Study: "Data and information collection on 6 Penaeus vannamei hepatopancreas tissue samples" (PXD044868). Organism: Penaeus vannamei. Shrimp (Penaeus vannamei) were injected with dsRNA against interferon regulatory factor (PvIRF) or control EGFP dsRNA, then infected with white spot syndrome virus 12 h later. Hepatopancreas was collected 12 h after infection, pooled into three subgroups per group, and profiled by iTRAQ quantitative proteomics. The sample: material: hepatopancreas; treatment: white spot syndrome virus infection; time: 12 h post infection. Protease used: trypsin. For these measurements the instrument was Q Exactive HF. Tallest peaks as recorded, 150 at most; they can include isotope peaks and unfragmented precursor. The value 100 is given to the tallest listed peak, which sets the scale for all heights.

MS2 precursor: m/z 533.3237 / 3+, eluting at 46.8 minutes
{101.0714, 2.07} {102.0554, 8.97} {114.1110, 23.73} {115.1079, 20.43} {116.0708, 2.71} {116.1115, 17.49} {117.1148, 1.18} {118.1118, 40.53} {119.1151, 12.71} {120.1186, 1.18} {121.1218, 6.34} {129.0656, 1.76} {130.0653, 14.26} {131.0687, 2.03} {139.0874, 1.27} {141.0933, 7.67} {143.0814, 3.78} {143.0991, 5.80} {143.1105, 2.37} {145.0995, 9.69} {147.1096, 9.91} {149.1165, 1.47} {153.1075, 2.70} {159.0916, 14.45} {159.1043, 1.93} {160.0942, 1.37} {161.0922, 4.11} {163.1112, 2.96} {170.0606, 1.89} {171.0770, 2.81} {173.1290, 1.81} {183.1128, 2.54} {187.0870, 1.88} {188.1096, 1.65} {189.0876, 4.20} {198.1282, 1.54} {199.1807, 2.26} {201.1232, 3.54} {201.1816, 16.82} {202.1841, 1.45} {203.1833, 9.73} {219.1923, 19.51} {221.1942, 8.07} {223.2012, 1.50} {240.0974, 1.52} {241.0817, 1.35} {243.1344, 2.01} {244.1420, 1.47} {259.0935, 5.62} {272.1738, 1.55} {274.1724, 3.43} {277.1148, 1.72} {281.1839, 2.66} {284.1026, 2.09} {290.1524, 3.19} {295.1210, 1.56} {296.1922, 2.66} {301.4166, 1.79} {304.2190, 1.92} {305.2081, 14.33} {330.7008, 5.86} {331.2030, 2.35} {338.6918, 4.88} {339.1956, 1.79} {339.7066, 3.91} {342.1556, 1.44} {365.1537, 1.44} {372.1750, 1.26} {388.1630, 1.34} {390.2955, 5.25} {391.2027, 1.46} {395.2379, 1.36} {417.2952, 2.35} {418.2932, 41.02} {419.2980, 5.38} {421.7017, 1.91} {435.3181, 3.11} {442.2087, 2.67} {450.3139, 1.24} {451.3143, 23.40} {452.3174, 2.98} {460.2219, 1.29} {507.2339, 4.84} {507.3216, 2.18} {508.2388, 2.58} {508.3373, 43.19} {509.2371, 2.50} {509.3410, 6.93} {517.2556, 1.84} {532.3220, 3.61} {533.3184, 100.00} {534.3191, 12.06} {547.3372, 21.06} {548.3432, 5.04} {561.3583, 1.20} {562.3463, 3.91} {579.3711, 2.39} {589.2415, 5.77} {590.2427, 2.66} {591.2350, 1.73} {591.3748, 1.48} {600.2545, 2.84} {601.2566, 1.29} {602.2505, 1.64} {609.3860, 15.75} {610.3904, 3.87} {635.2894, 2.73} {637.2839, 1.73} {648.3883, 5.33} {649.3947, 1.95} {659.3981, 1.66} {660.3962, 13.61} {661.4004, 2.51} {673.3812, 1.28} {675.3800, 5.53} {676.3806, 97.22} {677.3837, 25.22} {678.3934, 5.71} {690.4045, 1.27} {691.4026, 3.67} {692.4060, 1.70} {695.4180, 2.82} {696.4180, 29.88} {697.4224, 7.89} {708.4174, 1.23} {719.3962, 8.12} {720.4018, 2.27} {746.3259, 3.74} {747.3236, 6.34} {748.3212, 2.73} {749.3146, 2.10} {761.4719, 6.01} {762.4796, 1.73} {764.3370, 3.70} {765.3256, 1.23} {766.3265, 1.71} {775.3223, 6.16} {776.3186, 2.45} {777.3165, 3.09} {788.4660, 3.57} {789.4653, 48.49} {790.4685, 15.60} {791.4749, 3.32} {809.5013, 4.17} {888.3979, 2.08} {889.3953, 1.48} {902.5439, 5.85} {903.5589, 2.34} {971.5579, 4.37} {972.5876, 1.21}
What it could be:
  (+304.21)-IEEIISTGK(+304.21) - secure, 99%
Elemental formula: C57[13C]14H124N16[15N]2O22
Intensity explained: 55%
Source protein: Spectrin alpha chain (C7M84_018870, A0A3R7LUE4)
Organism: Penaeus vannamei
Neutral mass: 1596.949 Da
Order not fixed by the main ion series: none
Ions assigned: 102.0554: immonium E; 114.1110: reporter ion; 115.1079: reporter ion; 116.1115: reporter ion; 117.1148: reporter ion; 118.1118: reporter ion; 119.1151: reporter ion; 120.1186: reporter ion; 121.1218: reporter ion; 161.0922: int(ST-CO); 171.0770: int(ST-H2O); 173.1290: int(IS-CO); 183.1128: int(IS-H2O); 189.0876: int(ST); 201.1232: int(IS); 241.0817: int(EE-H2O); 243.1344: int(EI); 259.0935: int(EE); 296.1922: y3-H2O^2; 339.7066: y4-H2O^2; 372.1750: int(EEI); 418.2932: b1; 419.2980: b1 iso1; 451.3143: y1; 452.3174: y1 iso1; 508.3373: y2; 509.3410: y2 iso1; 547.3372: b2; 548.3432: b2 iso1; 591.3748: y3-H2O; 609.3860: y3; 610.3904: y3 iso1; 648.3883: a3; 649.3947: a3 iso1; 676.3806: b3; 677.3837: b3 iso1; 678.3934: b3 iso2; 696.4180: y4; 697.4224: y4 iso1; 761.4719: a4; 762.4796: a4 iso1; 789.4653: b4; 790.4685: b4 iso1; 791.4749: b4 iso2; 809.5013: y5; 902.5439: b5